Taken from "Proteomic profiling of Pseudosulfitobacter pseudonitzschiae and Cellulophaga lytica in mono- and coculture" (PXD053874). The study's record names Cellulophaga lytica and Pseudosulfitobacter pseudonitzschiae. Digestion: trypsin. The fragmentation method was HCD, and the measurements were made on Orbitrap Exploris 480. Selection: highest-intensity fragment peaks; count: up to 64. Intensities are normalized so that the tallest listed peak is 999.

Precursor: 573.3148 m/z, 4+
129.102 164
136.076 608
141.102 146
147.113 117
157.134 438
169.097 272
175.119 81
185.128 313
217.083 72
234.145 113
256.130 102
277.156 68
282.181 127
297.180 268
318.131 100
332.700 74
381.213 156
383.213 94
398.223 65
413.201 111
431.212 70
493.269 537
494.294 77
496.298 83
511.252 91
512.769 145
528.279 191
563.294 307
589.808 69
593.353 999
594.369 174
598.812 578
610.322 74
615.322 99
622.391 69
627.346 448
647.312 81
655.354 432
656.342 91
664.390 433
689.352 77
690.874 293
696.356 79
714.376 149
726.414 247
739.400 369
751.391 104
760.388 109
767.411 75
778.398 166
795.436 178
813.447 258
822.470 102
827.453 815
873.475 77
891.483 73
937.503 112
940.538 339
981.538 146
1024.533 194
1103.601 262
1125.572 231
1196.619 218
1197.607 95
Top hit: NGEKVVVSPAIATSDAEKIFSK
Est. probability: 0.99
Mods: none | Calculated mass: 2289.2216 Da | Error: +3.7 ppm | Bond coverage: 16 of 21 | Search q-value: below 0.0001 | Taxon: Cellulophaga lytica | Precursor neutral mass: 2289.230 Da
Identified fragments:
y1-H2O	129.102
int. PA-CO	141.102
y1	147.113
int. AI-CO	157.134
int. PA	169.097
int. AI	185.128
y2	234.145
b5-NH3++	256.130
int. PAI	282.181
y3	381.213
b8-H2O++	398.223
y14+++	493.269
y4	494.294
b5-NH3	511.252
y9++	512.769
b5	528.279
y10++	563.294
y11-H2O++	589.808
y11++	598.812
b6-NH3	610.322
y5	622.391
b6	627.346
y12++	655.354
y13++	690.874
b7	726.414
y14++	739.400
b8-H2O	795.436
b8	813.447
y7	822.470
y17-NH3++	873.475
y8	937.503
b10	981.538
y9	1024.533
y10	1125.572
y11	1196.619